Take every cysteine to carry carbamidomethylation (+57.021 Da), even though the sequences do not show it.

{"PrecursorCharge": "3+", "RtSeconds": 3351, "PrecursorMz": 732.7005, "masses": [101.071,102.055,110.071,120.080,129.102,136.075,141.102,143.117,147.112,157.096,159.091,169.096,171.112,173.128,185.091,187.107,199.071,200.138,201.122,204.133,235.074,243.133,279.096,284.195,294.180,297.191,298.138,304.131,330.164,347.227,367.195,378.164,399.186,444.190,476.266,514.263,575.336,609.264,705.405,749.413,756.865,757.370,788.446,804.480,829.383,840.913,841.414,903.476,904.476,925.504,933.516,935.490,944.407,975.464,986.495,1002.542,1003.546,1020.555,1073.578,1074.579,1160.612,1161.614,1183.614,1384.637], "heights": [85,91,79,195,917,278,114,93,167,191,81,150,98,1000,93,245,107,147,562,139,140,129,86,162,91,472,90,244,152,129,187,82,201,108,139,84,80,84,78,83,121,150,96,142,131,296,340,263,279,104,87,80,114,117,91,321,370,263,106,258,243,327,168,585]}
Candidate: SLESVPAKPETIDWEFYGK 99%
Mods: none; Molecular formula: C102H150N22O32; Explained intensity: 51%; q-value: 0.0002; From protein: ATP synthase subunit d, mitochondrial (LOC116302693, A0A6P8ILQ7); Protein positions: 41-59; Measured neutral mass: 2195.080 Da; Residues whose order the peaks leave open: S1-L2, S4-V5, P6-A7, P9-I12, W14-E15
Identified fragments: immonium E (102.055) | immonium F (120.080) | y1-H2O (129.102) | immonium Y (136.075) | y1 (147.112) | immonium W (159.091) | a2 (173.128) | y2-NH3 (187.107) | b2 (201.122) | y2 (204.133) | int PAK (297.191) | b3 (330.164) | y3 (367.195) | b4-H2O (399.186) | y4 (514.263) | y12^2+ (756.865) | y12^2+ M+1 (757.370) | y6 (829.383) | y14^2+ (840.913) | y14^2+ M+1 (841.414) | y7 (944.407) | y11 (1384.637)

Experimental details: Organism: Actinia fragacea. The sample: extract: SDT buffer protein extract, trypsin digest. Protein digestion was performed with trypsin. Instrument of acquisition: Q Exactive HF.